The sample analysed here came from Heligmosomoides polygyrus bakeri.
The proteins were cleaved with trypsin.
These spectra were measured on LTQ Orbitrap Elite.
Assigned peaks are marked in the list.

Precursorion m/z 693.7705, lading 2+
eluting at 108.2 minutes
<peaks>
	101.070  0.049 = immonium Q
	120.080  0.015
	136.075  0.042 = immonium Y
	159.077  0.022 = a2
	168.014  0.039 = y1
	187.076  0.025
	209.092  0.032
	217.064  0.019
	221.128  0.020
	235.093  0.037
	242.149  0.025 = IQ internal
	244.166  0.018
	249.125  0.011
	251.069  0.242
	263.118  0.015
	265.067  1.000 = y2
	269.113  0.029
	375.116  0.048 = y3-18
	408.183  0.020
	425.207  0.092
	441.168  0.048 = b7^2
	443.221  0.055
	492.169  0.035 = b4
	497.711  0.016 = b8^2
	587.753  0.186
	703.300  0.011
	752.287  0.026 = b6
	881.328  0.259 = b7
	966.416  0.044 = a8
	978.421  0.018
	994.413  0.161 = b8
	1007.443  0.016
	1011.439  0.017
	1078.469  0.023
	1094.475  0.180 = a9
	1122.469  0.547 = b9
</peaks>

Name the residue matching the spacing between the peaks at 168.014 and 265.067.
It works out to 97.053, which fits proline (P) (residue mass 97.053).

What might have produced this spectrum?
1. DAC[+45.9877]RPYEIQPC[+45.9877] - 99%